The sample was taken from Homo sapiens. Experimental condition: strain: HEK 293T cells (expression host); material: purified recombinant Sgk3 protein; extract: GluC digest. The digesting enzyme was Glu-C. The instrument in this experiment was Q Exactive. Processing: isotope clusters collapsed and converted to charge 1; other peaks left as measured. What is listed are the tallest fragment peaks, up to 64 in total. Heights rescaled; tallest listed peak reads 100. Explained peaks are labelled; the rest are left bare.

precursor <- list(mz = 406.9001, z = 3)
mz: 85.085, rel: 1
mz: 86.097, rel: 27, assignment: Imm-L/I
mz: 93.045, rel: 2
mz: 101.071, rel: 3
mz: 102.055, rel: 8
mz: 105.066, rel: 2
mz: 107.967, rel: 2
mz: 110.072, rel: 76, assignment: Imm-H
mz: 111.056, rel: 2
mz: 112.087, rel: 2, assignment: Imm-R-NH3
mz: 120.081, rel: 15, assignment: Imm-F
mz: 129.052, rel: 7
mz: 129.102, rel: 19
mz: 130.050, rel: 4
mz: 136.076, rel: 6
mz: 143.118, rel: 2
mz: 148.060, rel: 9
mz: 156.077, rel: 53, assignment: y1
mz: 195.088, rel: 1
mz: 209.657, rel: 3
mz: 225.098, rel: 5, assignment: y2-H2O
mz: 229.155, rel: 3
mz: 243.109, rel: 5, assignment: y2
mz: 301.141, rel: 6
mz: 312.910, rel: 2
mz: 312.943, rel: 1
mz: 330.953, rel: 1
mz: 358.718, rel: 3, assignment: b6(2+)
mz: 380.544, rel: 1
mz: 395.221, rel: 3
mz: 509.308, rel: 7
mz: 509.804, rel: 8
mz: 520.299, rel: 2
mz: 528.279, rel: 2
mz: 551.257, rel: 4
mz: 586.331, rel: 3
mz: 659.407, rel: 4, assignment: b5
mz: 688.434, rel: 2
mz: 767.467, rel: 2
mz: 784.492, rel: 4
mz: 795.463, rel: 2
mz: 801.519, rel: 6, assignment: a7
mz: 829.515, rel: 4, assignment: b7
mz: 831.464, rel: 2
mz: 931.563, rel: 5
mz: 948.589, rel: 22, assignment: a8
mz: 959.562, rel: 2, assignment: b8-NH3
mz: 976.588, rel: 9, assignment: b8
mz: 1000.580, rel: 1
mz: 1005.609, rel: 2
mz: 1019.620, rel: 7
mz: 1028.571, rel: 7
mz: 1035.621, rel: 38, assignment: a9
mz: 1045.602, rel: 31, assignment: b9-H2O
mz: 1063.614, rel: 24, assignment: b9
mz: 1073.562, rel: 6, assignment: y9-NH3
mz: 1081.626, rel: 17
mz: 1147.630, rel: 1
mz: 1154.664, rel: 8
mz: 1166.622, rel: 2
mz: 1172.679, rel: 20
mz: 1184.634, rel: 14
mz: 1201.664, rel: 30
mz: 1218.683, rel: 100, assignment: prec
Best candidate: KARFRGIFSH, high
Mods: none
Chemical formula: C56H87N19O12
Monoisotopic mass: 1217.6782 Da
Error: +0.3 ppm
Intensity explained: 64%
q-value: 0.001
Taxon: Homo sapiens
Specificity: one end was not made by the enzyme